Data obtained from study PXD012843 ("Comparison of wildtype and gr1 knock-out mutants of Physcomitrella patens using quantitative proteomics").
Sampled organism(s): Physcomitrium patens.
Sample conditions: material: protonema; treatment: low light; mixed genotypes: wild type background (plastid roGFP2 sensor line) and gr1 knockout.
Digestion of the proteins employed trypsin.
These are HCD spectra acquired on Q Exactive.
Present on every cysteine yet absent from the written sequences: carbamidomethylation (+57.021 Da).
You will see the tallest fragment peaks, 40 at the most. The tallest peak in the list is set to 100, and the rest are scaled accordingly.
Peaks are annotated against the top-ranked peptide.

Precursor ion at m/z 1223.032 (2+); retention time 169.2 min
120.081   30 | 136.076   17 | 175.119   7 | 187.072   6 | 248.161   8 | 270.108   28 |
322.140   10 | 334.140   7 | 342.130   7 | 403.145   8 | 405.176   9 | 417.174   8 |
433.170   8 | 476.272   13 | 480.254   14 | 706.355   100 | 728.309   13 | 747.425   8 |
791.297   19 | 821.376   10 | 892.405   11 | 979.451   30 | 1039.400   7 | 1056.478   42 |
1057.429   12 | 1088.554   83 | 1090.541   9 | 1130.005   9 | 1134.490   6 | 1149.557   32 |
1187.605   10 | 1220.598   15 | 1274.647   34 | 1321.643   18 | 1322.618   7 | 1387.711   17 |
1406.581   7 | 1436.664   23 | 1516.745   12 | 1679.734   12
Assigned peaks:
175.119  y1 +R
480.254  y4 +SFA
706.355  y6 +PE
821.376  y7 +D
892.405  y8 +A
979.451  y9 +S
1149.557  y11 +GL
1220.598  y12 +A
1321.643  y13 +T
1436.664  y14 +D
1056.478  y20^2+
1130.005  y21^2+ +F
187.072  b2 +GE
334.140  b3 +F
270.108  internal PGD
342.130  internal DPE
433.170  internal PGDY
120.081  imm(F)
136.076  imm(Y)
Best candidate: GEFPGDYGWDTAGLSADPESFAR
Chance of being right: 99%
Next best: -
Formula: C109H149N27O38
Explained intensity: 57%
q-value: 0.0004
Taxon: Physcomitrium patens
Neutral mass: 2444.049 Da
Probable co-eluting peptide: TGYTGEDGFEISVPDESALDLTK, 2+, precursor 1222.58. Ions: y2 248.161, b3 322.140, y4 476.272, y7 747.425, y10 1088.554, y12 1274.647